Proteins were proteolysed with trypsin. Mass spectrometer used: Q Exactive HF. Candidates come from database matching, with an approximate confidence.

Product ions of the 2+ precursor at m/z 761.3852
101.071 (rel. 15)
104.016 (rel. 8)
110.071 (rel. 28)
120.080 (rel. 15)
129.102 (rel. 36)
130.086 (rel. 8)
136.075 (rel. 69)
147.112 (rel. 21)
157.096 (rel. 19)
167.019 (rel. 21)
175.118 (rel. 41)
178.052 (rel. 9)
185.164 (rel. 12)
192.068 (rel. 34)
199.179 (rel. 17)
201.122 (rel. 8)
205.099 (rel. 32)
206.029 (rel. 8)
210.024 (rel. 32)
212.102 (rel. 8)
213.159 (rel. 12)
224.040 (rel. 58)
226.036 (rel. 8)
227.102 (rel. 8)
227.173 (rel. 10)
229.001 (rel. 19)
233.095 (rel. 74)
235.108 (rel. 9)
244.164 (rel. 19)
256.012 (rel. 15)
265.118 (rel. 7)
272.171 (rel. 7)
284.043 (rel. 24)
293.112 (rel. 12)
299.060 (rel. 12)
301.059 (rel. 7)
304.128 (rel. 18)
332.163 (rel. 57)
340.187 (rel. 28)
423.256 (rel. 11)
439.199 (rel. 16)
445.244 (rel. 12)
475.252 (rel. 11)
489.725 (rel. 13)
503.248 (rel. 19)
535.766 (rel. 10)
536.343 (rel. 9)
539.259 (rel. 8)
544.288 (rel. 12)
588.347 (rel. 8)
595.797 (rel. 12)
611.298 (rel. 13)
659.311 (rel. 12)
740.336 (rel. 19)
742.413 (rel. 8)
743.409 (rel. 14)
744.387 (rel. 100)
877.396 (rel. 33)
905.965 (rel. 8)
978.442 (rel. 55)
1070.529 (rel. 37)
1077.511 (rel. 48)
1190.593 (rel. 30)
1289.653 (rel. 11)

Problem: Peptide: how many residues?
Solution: Residue count: 13.

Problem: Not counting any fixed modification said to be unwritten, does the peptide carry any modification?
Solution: Modifications to report: none.

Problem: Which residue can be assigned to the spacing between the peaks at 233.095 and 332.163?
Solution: Gap: 99.068 | Match: valine (V) | Residue mass: 99.068

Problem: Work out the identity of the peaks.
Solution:
175.12  y1 +R
611.30  y5
740.34  y6 +E
877.40  y7 +H
439.20  y7 2+
978.44  y8 +T
489.73  y8 2+
1077.51  y9 +V
539.26  y9 2+
1190.59  y10 +I
595.80  y10 2+
1289.65  y11 +V
233.10  b2 +TM
332.16  b3 +V
445.24  b4 +I
205.10  a2
110.07  imm. H
120.08  imm. F

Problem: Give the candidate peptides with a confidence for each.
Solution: TMVIVTHEMSFAR
Assignment confidence: 90%

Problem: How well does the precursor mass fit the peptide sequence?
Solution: The calculated m/z equals 761.3813; accordingly, the error equals +5.2 ppm.